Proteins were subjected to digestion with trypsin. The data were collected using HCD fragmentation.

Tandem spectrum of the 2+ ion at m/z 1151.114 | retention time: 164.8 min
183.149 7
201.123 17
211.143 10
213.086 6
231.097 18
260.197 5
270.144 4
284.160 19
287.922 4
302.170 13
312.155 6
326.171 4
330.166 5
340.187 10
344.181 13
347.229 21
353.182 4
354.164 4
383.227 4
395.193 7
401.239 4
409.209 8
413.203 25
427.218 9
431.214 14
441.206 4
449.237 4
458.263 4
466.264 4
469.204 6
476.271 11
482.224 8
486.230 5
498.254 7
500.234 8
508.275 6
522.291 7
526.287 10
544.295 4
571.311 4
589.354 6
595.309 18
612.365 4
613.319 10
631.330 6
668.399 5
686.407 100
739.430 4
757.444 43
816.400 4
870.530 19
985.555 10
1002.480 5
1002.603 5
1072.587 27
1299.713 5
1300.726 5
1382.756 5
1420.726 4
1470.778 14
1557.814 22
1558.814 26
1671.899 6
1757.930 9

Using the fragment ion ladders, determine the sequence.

At charge 2+, a precursor m/z of 1151.114 gives a neutral mass of 2300.213 Da.

y-ion series, C-terminus onward, starting at 19.018 (water plus a proton):
y2 260.197: +241.179 = a gap that fits K + L/I (order open)
y3 347.229: +87.032 = S
y4 476.271: +129.042 = E
y5 589.354: +113.083 = L/I
y6 686.407: +97.053 = P
y7 757.444: +71.037 = A
y8 870.530: +113.086 = L/I
y9 985.555: +115.025 = D
y10 1072.587: +87.032 = S
y12 1299.713: +227.126 = a gap that fits A + R, or L/I + N, or Q + V (order open)
y14 1470.778: +171.065 = a gap that fits G + N (order open)
y15 1557.814: +87.036 = S
y17 1757.930: +200.116 = a gap that fits L/I + S, or T + V (order open)
From the final y ion to the full peptide (MH+): 543.29 = a gap, not read here

Starting from a proton (1.007), the b series reads from the N-terminus:
b2 201.123: +200.116 = a gap that fits L/I + S, or T + V (order open)
b3 302.170: +101.047 = T
b4 431.214: +129.044 = E
b5 544.295: +113.081 = L/I
b6 631.330: +87.035 = S

From b 631.330, y 1557.814 and the neutral mass: 113.08 = L/I

These steps get as far as (200.116 Da)TELSLS(171.065 Da)(227.126 Da)SDLAPLES(241.179 Da), leaving the gaps open. Each L may be isoleucine.

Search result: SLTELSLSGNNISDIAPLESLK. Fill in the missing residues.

- SL: calculated 200.116, observed 200.116
- GN: calculated 171.064, observed 171.065
- NI: calculated 227.127, observed 227.126
- LK: calculated 241.179, observed 241.179
Whole peptide: calculated 2300.211 Da, measured 2300.213.

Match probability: 99%
Peaks accounted for:
y2 +LK: 260.197
y3 +S: 347.229
y4 +E: 476.271
y5 +L: 589.354
y6 +P: 686.407
y7 +A: 757.444
y8 +I: 870.530
y9 +D: 985.555
y10 +S: 1072.587
y12 +NI: 1299.713
y14 +GN: 1470.778
y15 +S: 1557.814
y17 +SL: 1757.930
b2 +SL: 201.123
b3 +T: 302.170
b4 +E: 431.214
b5 +L: 544.295
b6 +S: 631.330
y4-H2O: 458.263
y6-H2O: 668.399
y7-H2O: 739.430
b3-H2O: 284.160
b4-H2O: 413.203
b5-H2O: 526.287
b6-H2O: 613.319
int PL-CO: 183.149
int PL: 211.143
int TE-H2O: 213.086
int TE: 231.097
int ELS-H2O: 312.155
int LTE-H2O: 326.171
int ELS: 330.166
int PLE: 340.187
int LTE: 344.181
int LSLS: 401.239
int PLES: 427.218
y12 iso1: 1300.726
y15 iso1: 1558.814